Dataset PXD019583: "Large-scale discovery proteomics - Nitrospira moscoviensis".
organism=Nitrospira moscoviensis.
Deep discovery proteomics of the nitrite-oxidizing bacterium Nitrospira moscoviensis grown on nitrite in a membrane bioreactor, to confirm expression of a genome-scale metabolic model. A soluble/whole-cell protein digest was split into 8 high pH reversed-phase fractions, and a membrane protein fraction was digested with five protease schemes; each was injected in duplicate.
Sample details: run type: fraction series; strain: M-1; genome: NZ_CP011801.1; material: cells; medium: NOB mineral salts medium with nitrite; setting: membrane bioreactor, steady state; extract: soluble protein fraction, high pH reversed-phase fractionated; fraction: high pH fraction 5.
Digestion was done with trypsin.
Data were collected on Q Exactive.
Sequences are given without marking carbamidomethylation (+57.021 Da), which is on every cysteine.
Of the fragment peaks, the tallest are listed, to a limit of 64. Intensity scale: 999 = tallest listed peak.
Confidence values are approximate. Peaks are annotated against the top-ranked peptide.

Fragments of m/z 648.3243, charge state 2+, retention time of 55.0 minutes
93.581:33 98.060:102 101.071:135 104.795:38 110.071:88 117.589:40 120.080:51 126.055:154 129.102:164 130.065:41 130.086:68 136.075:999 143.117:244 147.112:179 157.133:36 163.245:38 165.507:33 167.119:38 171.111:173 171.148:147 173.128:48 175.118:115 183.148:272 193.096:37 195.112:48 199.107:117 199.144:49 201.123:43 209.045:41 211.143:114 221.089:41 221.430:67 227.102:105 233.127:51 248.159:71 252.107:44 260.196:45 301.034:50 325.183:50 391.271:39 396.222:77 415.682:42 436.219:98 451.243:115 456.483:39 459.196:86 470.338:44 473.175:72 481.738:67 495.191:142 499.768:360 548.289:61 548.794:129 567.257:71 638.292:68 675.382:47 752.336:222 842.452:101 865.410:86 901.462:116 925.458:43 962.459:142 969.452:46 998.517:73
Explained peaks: [(147.112, "y1"), (248.159, "y2"), (436.219, "y4"), (567.257, "y5"), (638.292, "y6"), (752.336, "y7"), (865.410, "y8"), (962.459, "y9"), (481.738, "y9++"), (171.111, "b2"), (129.102, "y1-H2O"), (130.086, "y1-NH3"), (143.117, "a2"), (325.183, "internal-PIN"), (396.222, "internal-PINA"), (136.075, "imm(Y)")]
Call: AVYPINAMGMTK
Confidence: 0.99
Chemical formula: C57H94N14O16S2; Precursor mass error: -5.6 ppm; Share of listed intensity explained: 42%; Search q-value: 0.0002; Neutral mass: 1294.634 Da; Order taken from the database: A1-V2, G9-M10